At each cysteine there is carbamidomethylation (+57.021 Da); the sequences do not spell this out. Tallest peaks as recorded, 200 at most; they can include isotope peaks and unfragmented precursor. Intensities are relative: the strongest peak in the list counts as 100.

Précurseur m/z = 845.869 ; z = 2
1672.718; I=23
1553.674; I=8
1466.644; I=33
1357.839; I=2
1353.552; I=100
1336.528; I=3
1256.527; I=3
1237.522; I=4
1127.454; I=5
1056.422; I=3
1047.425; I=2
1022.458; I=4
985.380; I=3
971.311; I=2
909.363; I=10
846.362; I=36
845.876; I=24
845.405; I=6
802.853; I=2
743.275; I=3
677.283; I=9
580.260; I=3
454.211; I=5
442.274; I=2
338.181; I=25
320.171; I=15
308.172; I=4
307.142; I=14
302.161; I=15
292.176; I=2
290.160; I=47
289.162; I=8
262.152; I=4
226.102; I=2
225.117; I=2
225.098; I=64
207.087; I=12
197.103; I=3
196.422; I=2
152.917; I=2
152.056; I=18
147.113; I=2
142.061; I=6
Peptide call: HSLPEAANQCEFCK (very high)
PTMs: only the fixed ones
Share of listed intensity explained: 58%
Backbone bonds with an ion: 10 of 13
Source protein: DNA repair protein brc-2 (brc-2, G5EG86)
Neutral mass: 1689.723 Da
Fragment annotation: 147.113 = y1 | 197.103 = a2 | 207.087 = b2-H2O | 225.098 = b2 | 226.102 = b2 iso1 | 307.142 = y2 | 320.171 = b3-H2O | 338.181 = b3 | 454.211 = y3 | 677.283 = y11++ | 743.275 = y5 | 985.380 = y7 | 1056.422 = y8 | 1127.454 = y9 | 1237.522 = b11 | 1336.528 = y11-NH3 | 1353.552 = y11 | 1466.644 = y12 | 1553.674 = y13

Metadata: Source species: Caenorhabditis elegans. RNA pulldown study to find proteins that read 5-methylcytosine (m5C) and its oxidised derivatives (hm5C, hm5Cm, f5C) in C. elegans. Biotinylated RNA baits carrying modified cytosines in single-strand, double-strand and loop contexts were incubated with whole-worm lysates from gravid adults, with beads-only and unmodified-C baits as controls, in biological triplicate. Conditions of this sample: material: whole worm lysate, RNA bait pulldown; time: gravid adult; medium: NGM plates with E. coli HB101. The enzyme used for digestion was trypsin. Acquired on Q Exactive. Multiply charged fragments may be listed at their singly charged m/z, since the data were charge-deconvoluted.